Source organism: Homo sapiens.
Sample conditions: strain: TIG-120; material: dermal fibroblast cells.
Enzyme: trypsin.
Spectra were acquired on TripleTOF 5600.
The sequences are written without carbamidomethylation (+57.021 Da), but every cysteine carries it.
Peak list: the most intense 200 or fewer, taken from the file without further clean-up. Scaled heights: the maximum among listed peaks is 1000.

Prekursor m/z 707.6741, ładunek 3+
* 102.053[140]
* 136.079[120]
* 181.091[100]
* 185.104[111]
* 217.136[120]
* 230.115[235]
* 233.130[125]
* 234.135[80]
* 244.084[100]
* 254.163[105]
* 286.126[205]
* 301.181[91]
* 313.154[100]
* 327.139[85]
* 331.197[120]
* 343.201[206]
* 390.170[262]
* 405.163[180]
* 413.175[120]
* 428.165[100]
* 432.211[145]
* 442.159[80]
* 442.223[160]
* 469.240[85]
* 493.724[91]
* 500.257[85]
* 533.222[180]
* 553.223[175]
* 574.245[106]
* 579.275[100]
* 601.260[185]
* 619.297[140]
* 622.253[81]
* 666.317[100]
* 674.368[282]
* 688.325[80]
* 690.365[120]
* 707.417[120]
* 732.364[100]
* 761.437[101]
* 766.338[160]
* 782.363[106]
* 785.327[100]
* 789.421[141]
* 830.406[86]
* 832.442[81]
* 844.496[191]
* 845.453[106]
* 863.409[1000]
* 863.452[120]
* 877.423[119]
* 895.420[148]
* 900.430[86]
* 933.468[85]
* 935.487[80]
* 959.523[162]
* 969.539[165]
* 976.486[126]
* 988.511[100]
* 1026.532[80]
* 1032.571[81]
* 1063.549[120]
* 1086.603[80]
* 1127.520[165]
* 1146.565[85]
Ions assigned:
331.197: y_3
619.297: y_5
863.409: y_7
432.211: y_7++
976.486: y_8
1063.549: y_9
230.115: b_2
343.201: b_3
732.364: b_6
895.420: b_7
442.223: y_4-NH3
877.423: b_7-H2O
1127.520: b_9-H2O
313.154: internal-QPS
390.170: internal-PYE
405.163: internal-PFC
533.222: internal-PFCQ
136.079: Imm-Y
Likeliest peptide: TQLPYEYYSLPFCQPSK [0.99]
Monoisotopic mass: 2119.9925 Da
Intensity explained: 40%
Backbone bonds with an ion: 9 of 16
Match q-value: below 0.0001
Taxon: Homo sapiens